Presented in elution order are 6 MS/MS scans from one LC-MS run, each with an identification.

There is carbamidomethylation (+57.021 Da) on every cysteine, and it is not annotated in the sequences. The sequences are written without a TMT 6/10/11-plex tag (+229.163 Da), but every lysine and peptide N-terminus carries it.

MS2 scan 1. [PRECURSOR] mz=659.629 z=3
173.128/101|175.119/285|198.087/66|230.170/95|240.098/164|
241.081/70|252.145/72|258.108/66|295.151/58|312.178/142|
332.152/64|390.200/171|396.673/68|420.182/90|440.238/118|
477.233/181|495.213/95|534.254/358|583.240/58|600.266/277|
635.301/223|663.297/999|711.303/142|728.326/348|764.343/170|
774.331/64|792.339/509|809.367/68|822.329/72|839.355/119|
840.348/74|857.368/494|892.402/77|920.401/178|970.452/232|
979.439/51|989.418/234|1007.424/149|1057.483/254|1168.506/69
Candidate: CSGEEQSLEQCQHR (prob. 99%)
Intensity explained: 91% | Bond coverage: 13 of 13 | Species: Homo sapiens
Peak annotations: 175.119 (y1), 312.178 (y2), 440.238 (y3), 600.266 (y4), 728.326 (y5), 857.368 (y6), 970.452 (y7), 1057.483 (y8), 390.200 (b1), 477.233 (b2), 534.254 (b3), 663.297 (b4), 792.339 (b5), 920.401 (b6), 1007.424 (b7), 295.151 (y2-NH3), 583.240 (y4-NH3), 711.303 (y5-NH3), 839.355 (y6-H2O), 840.348 (y6-NH3), 420.182 (y6-H2O^2+), 1168.506 (y9-NH3), 774.331 (b5-H2O), 989.418 (b7-H2O), 635.301 (a4), 764.343 (a5), 892.402 (a6), 979.439 (a7), 240.098 (internal EQ-H2O), 258.108 (internal EQ), 230.170 (whole tag)

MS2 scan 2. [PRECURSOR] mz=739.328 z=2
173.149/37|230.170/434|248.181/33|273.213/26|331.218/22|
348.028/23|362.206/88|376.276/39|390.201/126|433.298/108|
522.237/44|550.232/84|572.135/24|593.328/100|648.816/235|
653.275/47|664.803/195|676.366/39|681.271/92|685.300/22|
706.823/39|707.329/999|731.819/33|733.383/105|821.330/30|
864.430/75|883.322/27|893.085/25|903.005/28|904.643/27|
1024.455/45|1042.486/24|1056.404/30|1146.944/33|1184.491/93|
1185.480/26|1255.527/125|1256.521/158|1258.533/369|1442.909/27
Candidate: CCMGM(+15.99)CGK (prob. 95%)
Intensity explained: 59% | Bond coverage: 6 of 7 | Species: Homo sapiens
Peak annotations: 376.276 (y1), 433.298 (y2), 593.328 (y3), 390.201 (b1), 550.232 (b2), 681.271 (b3), 676.366 (y4-CH4SO), 733.383 (y5-CH4SO), 864.430 (y6-CH4SO), 1024.455 (y7-CH4SO), 821.330 (b5-CH4SO), 362.206 (a1), 522.237 (a2), 653.275 (a3), 707.329 (precursor-CH4SO^2+), 230.170 (whole tag)

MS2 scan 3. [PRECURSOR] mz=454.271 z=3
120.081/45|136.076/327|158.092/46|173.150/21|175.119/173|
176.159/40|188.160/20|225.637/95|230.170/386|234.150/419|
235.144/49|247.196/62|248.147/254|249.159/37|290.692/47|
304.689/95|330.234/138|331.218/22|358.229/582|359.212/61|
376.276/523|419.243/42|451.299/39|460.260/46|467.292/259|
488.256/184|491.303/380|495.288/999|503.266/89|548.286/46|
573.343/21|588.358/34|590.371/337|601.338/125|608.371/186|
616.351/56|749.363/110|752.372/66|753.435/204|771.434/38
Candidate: QHLYVDK (prob. 99%)
Intensity explained: 71% | Bond coverage: 6 of 6 | Species: Homo sapiens
Peak annotations: 376.276 (y1), 491.303 (y2), 590.371 (y3), 753.435 (y4), 358.229 (b1), 495.288 (b2), 248.147 (b2^2+), 608.371 (b3), 304.689 (b3^2+), 771.434 (b4), 573.343 (y3-NH3), 330.234 (a1), 467.292 (a2), 136.076 (immonium Y), 230.170 (whole tag)

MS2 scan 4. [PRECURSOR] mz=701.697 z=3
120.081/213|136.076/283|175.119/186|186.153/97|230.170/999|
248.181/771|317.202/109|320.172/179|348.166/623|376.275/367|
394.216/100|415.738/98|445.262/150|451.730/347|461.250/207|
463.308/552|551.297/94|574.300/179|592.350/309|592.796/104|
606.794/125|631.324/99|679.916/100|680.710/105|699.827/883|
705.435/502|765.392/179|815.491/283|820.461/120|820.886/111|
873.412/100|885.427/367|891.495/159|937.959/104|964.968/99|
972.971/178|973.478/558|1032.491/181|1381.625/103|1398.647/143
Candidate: SQEGRDFYADLESK (prob. 99%)
Intensity explained: 63% | Bond coverage: 12 of 13 | Species: Homo sapiens
Peak annotations: 376.275 (y1), 463.308 (y2), 592.350 (y3), 705.435 (y4), 820.461 (y5), 891.495 (y6), 765.392 (y11^2+), 317.202 (b1), 445.262 (b2), 574.300 (b3), 631.324 (b4), 394.216 (b5^2+), 451.730 (b6^2+), 606.794 (b8^2+), 1398.647 (b10), 699.827 (b10^2+), 820.886 (b12^2+), 885.427 (b6-NH3), 1032.491 (b7-NH3), 1381.625 (b10-NH3), 120.081 (immonium F), 136.076 (immonium Y), 230.170 (whole tag)

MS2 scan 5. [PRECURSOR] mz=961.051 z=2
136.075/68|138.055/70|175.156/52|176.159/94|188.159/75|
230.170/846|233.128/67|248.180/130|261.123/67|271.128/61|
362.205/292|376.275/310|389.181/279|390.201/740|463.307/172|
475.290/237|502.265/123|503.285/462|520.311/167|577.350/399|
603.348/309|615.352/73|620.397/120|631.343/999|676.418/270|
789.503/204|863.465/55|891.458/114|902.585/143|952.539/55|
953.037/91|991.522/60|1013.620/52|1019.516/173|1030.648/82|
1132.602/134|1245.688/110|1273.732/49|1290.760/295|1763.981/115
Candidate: CLQPYQLLVNSK (prob. 99%)
Intensity explained: 89% | Bond coverage: 10 of 11 | Species: Homo sapiens
Peak annotations: 376.275 (y1), 463.307 (y2), 577.350 (y3), 676.418 (y4), 789.503 (y5), 902.585 (y6), 1030.648 (y7), 1290.760 (y9), 390.201 (b1), 503.285 (b2), 631.343 (b3), 891.458 (b5), 1019.516 (b6), 1132.602 (b7), 1245.688 (b8), 1013.620 (y7-NH3), 1273.732 (y9-NH3), 362.205 (a1), 475.290 (a2), 603.348 (a3), 863.465 (a5), 991.522 (a6), 952.539 (precursor-NH3^2+), 233.128 (internal PY-CO), 261.123 (internal PY), 389.181 (internal QPY), 502.265 (internal LQPY), 615.352 (internal PYQLL), 136.075 (immonium Y), 230.170 (whole tag), 953.037 (precursor-NH3^2+ isotope)

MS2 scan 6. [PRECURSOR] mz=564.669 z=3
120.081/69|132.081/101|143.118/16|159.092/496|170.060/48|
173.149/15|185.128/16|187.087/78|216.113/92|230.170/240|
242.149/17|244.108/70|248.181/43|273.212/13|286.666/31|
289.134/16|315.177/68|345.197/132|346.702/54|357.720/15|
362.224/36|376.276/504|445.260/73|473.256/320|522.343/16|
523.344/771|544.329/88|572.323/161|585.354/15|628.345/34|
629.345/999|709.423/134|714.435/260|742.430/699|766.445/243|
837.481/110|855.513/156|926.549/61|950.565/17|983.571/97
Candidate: DQVGILAGWFK (prob. 99%)
Intensity explained: 92% | Bond coverage: 10 of 10 | Species: Homo sapiens
Peak annotations: 376.276 (y1), 523.344 (y2), 709.423 (y3), 766.445 (y4), 837.481 (y5), 950.565 (y6), 345.197 (b1), 473.256 (b2), 572.323 (b3), 629.345 (b4), 742.430 (b5), 855.513 (b6), 926.549 (b7), 983.571 (b8), 346.702 (y3-NH3^2+), 445.260 (a2), 544.329 (a3), 714.435 (a5), 185.128 (internal LA), 216.113 (internal GW-CO), 242.149 (internal LAG), 244.108 (internal GW), 120.081 (immonium F), 159.092 (immonium W), 230.170 (whole tag)

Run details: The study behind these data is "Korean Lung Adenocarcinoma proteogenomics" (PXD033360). Organism: Homo sapiens. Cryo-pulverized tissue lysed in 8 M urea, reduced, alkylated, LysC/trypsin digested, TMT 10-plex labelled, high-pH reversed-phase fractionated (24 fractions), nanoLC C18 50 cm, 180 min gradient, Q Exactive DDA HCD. Recorded for this sample: material: lung tissue; clinical group: never-smoker lung adenocarcinoma without EGFR or ALK alteration; extract: tryptic peptides, high-pH reversed-phase fraction, global proteome; fraction: 22. The proteins were cleaved with trypsin. Peptides were fragmented with HCD and the spectra were recorded on Q Exactive.